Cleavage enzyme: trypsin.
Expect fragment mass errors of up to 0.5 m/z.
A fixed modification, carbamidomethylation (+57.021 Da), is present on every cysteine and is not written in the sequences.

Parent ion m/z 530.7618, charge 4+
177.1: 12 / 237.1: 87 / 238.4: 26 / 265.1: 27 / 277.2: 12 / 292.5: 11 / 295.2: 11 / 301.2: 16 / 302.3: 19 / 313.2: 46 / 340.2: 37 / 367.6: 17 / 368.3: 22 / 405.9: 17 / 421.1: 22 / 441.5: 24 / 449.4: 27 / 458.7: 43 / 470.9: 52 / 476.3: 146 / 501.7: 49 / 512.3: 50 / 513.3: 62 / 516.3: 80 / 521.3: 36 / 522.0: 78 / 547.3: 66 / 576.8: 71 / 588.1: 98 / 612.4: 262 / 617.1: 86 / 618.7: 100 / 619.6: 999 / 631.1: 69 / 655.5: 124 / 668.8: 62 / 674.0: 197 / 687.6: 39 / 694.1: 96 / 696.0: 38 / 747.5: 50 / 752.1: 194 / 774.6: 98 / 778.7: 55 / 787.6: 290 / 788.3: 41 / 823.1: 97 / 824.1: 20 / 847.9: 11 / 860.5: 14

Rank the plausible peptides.
#1 TYYHNMVTHLLEAAYQR(+10): confident

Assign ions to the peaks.
y2: 313.2
y3: 476.3
y6: 747.5
y15+++: 619.6
y16+++: 674.0
b2: 265.1
b5++: 340.2
b10++: 631.1
b11++: 687.6
b12++: 752.1
b13++: 787.6
b14++: 823.1
a2: 237.1